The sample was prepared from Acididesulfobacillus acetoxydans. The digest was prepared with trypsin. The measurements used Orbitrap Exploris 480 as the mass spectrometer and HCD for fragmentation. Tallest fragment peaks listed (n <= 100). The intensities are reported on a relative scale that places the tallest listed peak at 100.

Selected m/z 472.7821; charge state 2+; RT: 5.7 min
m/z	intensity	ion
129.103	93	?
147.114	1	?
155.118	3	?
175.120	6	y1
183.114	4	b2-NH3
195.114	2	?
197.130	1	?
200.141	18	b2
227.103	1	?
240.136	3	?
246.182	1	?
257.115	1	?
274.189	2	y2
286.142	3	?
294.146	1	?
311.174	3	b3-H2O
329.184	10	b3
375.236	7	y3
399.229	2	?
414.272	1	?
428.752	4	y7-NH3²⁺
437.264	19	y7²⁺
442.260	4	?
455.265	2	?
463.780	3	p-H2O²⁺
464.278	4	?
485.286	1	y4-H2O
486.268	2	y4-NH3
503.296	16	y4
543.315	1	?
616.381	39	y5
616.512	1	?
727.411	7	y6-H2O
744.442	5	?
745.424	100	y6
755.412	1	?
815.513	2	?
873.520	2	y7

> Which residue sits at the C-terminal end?
Arginine, i.e. R.

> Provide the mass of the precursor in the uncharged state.
In daltons, 943.550, from (m/z − 1.00728) × 2.

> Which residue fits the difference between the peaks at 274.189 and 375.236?
A difference of 101.047 is observed; it matches threonine (T), residue mass 101.048.

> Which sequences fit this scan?
AKELQTVR
Chance of being right: 99%
Lower-ranked matches: n/a

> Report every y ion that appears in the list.
y1, y2, y3, y4, y5, y6 and y7.

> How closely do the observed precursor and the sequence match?
Referenced to the computed m/z of 472.7798, the error is +4.8 ppm.